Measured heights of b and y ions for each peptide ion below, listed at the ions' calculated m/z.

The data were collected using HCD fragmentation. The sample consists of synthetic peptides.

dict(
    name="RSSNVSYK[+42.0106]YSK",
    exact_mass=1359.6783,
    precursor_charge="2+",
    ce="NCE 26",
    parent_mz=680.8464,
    m_z=np.array([147.113, 234.145, 397.208, 482.746, 544.284, 564.278, 567.314, 607.794, 631.316, 730.377, 794.379, 817.409, 964.485, 1127.548, 1204.584, 1214.580]),
    intensity=np.array([37.0, 81.0, 61.0, 43.0, 22.0, 12.0, 19.0, 15.0, 18.0, 5.0, 41.0, 18.0, 100.0, 88.0, 6.0, 62.0]),
    ion=["y1", "y2", "y3", "b8(2+)", "b5", "b9(2+)", "y4", "b10(2+)", "b6", "y5", "b7", "y6", "b8", "b9", "y10", "b10"]
)

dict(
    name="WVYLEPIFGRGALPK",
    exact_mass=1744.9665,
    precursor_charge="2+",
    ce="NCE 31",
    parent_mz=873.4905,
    m_z=np.array([147.113, 244.166, 286.155, 357.250, 449.218, 528.322, 562.302, 592.843, 649.385, 691.345, 698.431, 730.917, 780.451, 845.499, 958.583, 1055.636, 1184.679, 1297.763, 1389.731, 1460.826, 1502.815]),
    intensity=np.array([3.0, 29.0, 29.0, 3.0, 24.0, 9.0, 8.0, 3.0, 3.0, 6.0, 5.0, 23.0, 3.0, 7.0, 3.0, 100.0, 26.0, 13.0, 4.0, 16.0, 14.0]),
    ion=["y1", "y2", "b2", "y3", "b3", "y10(2+)", "b4", "y11(2+)", "y12(2+)", "b5", "y7", "y13(2+)", "y14(2+)", "y8", "y9", "y10", "y11", "y12", "b12", "y13", "b13"]
)

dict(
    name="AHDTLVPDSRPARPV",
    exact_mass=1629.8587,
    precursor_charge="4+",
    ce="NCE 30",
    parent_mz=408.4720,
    m_z=np.array([118.086, 209.103, 215.139, 324.130, 332.186, 391.735, 425.178, 449.249, 497.775, 538.262, 539.330, 547.309, 637.330]),
    intensity=np.array([1.0, 8.0, 4.0, 6.0, 24.0, 71.0, 14.0, 20.0, 100.0, 28.0, 7.0, 2.0, 2.0]),
    ion=["y1", "b2", "y2", "b3", "y9(3+)", "y7(2+)", "b4", "y8(2+)", "y9(2+)", "b5", "y5", "y10(2+)", "b6"]
)

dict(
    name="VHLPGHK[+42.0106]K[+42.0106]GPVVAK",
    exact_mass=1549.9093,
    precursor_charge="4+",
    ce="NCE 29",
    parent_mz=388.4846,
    m_z=np.array([147.113, 159.113, 218.150, 237.135, 257.173, 317.218, 327.859, 346.866, 350.219, 401.240, 406.232, 416.287, 491.285, 504.293, 513.340, 519.796, 568.322, 570.361, 601.356, 641.352, 811.457, 1038.584]),
    intensity=np.array([55.0, 3.0, 67.0, 79.0, 6.0, 62.0, 36.0, 13.0, 53.0, 1.0, 7.0, 20.0, 21.0, 1.0, 8.0, 100.0, 4.0, 1.0, 3.0, 5.0, 3.0, 1.0]),
    ion=["y1", "y3(2+)", "y2", "b2", "y5(2+)", "y3", "b8(3+)", "b9(3+)", "b3", "y11(3+)", "b7(2+)", "y4", "b8(2+)", "b5", "y5", "b9(2+)", "b10(2+)", "y6", "y11(2+)", "b6", "b7", "b9"]
)

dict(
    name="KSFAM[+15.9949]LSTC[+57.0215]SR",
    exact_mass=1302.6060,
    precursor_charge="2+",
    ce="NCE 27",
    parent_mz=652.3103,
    m_z=np.array([610.261, 723.345, 870.381, 941.418, 1088.486, 1175.518]),
    intensity=np.array([66.7, 66.7, 33.3, 33.3, 33.3, 100.0]),
    ion=["y5", "y6", "y7", "y8", "y9", "y10"]
)

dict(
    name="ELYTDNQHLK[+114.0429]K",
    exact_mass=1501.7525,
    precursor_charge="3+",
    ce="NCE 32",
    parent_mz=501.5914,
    m_z=np.array([147.113, 243.134, 320.200, 384.230, 389.251, 441.251, 498.765, 502.335, 549.289, 557.762, 630.820, 639.394, 687.362, 767.452, 881.495, 996.522, 1097.570, 1114.516]),
    intensity=np.array([15.0, 8.0, 2.0, 4.0, 20.0, 20.0, 45.0, 19.0, 100.0, 1.0, 45.0, 28.0, 1.0, 5.0, 9.0, 11.0, 6.0, 4.0]),
    ion=["y1", "b2", "y4(2+)", "y5(2+)", "y2", "y6(2+)", "y7(2+)", "y3", "y8(2+)", "b9(2+)", "y9(2+)", "y4", "y10(2+)", "y5", "y6", "y7", "y8", "b9"]
)

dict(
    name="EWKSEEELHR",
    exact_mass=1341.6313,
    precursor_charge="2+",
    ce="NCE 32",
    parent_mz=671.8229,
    m_z=np.array([175.119, 312.178, 316.129, 425.262, 450.215, 514.262, 531.256, 554.305, 607.302, 683.347, 789.341, 812.390, 899.422, 1027.517]),
    intensity=np.array([17.0, 9.0, 4.0, 10.0, 2.0, 35.0, 2.0, 11.0, 9.0, 19.0, 1.0, 25.0, 100.0, 30.0]),
    ion=["y1", "y2", "b2", "y3", "y7(2+)", "y8(2+)", "b4", "y4", "y9(2+)", "y5", "b6", "y6", "y7", "y8"]
)

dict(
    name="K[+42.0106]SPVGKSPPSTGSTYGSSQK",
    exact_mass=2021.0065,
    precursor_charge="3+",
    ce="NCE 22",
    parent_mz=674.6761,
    m_z=np.array([258.145, 412.237, 454.266, 460.764, 504.280, 506.257, 508.238, 554.803, 583.314, 626.830, 648.807, 677.354, 692.323, 726.414, 770.368, 784.881, 834.415, 857.400, 874.429, 882.942, 914.421, 926.458, 1015.469, 1102.501, 1199.554]),
    intensity=np.array([32.0, 2.0, 4.0, 1.0, 2.0, 3.0, 1.0, 2.0, 3.0, 2.0, 11.0, 3.0, 2.0, 4.0, 2.0, 8.0, 1.0, 2.0, 3.0, 100.0, 4.0, 5.0, 1.0, 1.0, 1.0]),
    ion=["b2", "b8(2+)", "b4", "b9(2+)", "b10(2+)", "y5", "y10(2+)", "b11(2+)", "b12(2+)", "b13(2+)", "y13(2+)", "b14(2+)", "y14(2+)", "b7", "y7", "y16(2+)", "y17(2+)", "y8", "b18(2+)", "y18(2+)", "y9", "y19(2+)", "y10", "y11", "y12"]
)

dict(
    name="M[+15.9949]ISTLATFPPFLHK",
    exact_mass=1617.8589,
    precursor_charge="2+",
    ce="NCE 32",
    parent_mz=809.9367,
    m_z=np.array([147.113, 261.127, 284.172, 348.159, 397.256, 449.206, 562.291, 641.377, 738.430, 885.498, 986.546, 1057.583, 1170.667, 1271.715, 1358.747]),
    intensity=np.array([4.0, 45.0, 19.0, 16.0, 7.0, 6.0, 2.0, 14.0, 100.0, 19.0, 21.0, 32.0, 12.0, 13.0, 20.0]),
    ion=["y1", "b2", "y2", "b3", "y3", "b4", "b5", "y5", "y6", "y7", "y8", "y9", "y10", "y11", "y12"]
)

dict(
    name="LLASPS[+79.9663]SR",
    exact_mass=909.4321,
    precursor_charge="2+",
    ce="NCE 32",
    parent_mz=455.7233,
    m_z=np.array([175.119, 227.175, 263.605, 298.213, 307.121, 429.149, 526.202, 613.234, 684.271, 797.355]),
    intensity=np.array([29.0, 100.0, 11.0, 14.0, 6.0, 2.0, 21.0, 20.0, 49.0, 9.0]),
    ion=["y1", "b2", "y4(2+)", "b3", "y5(2+)", "y3", "y4", "y5", "y6", "y7"]
)

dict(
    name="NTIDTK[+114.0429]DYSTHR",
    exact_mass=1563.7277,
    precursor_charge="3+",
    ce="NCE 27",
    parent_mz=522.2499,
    m_z=np.array([175.119, 216.098, 250.632, 312.178, 332.164, 413.226, 500.258, 510.746, 561.270, 618.784, 663.321, 675.326, 725.850, 778.348, 1020.486]),
    intensity=np.array([22.0, 26.0, 5.0, 7.0, 10.0, 18.0, 35.0, 15.0, 32.0, 84.0, 21.0, 100.0, 28.0, 26.0, 4.0]),
    ion=["y1", "b2", "y4(2+)", "y2", "y5(2+)", "y3", "y4", "y7(2+)", "y8(2+)", "y9(2+)", "y5", "y10(2+)", "y11(2+)", "y6", "y7"]
)

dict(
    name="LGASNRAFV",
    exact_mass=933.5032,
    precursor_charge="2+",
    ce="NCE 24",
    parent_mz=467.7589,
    m_z=np.array([118.086, 171.113, 242.150, 265.155, 329.182, 335.685, 336.192, 382.706, 409.219, 411.217, 492.293, 599.326, 606.336, 670.363, 693.368, 764.405, 817.432, 821.426]),
    intensity=np.array([11.0, 39.0, 12.0, 15.0, 3.0, 6.0, 3.0, 8.0, 27.0, 5.0, 3.0, 6.0, 13.0, 22.0, 41.0, 49.0, 17.0, 100.0]),
    ion=["y1", "b2", "b3", "y2", "b4", "b7(2+)", "y3", "y7(2+)", "b8(2+)", "y8(2+)", "y4", "b6", "y5", "b7", "y6", "y7", "b8", "y8"]
)

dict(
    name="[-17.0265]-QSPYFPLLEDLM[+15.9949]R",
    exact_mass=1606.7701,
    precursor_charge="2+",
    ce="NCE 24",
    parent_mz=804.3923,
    m_z=np.array([175.119, 296.124, 322.154, 435.238, 459.187, 501.768, 550.265, 575.302, 606.256, 679.308, 703.309, 705.360, 792.392, 816.393, 905.476, 929.477, 1002.529, 1149.597]),
    intensity=np.array([1.0, 10.0, 1.0, 2.0, 55.0, 16.0, 6.0, 16.0, 22.0, 11.0, 2.0, 14.0, 9.0, 3.0, 3.0, 2.0, 100.0, 6.0]),
    ion=["y1", "b3", "y2", "y3", "b4", "y8(2+)", "y4", "y9(2+)", "b5", "y5", "b6", "y11(2+)", "y6", "b7", "y7", "b8", "y8", "y9"]
)